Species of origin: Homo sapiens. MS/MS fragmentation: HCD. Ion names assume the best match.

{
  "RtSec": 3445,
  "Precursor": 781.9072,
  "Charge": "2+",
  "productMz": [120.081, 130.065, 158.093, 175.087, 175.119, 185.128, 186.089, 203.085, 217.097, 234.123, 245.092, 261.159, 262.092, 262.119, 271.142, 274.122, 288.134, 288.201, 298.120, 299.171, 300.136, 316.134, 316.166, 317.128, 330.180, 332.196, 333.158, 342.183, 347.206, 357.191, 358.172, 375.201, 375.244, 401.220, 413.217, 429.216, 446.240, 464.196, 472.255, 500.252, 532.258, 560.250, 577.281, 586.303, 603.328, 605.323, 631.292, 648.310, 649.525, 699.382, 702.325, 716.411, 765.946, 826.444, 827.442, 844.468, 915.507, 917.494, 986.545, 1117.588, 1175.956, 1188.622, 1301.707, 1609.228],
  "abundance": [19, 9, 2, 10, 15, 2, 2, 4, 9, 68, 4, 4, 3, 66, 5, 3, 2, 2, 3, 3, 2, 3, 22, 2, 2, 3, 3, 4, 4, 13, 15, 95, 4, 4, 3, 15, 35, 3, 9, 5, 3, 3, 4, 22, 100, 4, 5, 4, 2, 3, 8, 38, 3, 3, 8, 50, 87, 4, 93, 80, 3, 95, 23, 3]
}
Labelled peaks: y1 +R = 175.119; y2 +I = 288.201; y5 +PMS = 603.328; y6 +L = 716.411; y7 +Q = 844.468; y8 +A = 915.507; y9 +A = 986.545; y10 +M = 1117.588; y11 +A = 1188.622; y12 +L = 1301.707; b2 +NF = 262.119; b3 +L = 375.201; b4 +A = 446.240; b5 +M = 577.281; y1-NH3 = 158.093; y5-NH3 = 586.303; y6-NH3 = 699.382; y7-NH3 = 827.442; b2-NH3 = 245.092; b3-H2O = 357.191; b3-NH3 = 358.172; b4-NH3 = 429.216; b5-NH3 = 560.250; b6-NH3 = 631.292; b7-NH3 = 702.325; a2 = 234.123; a3 = 347.206; internal-LA = 185.128; internal-AM = 203.085; internal-FL = 261.159; internal-AAQ = 271.142; internal-AMA = 274.122; internal-PMS-H2O = 298.120; internal-PMS = 316.134; internal-LAM = 316.166; internal-FLA = 332.196; internal-LPM = 342.183; immonium F = 120.081
Proposed peptide: NFLAMAAQLPMSIR
Confidence in the match: 90%
Runners-up: n/a
Modifications: none; Calculated mass: 1561.8109 Da; Taxon: Homo sapiens; Neutral mass: 1561.800 Da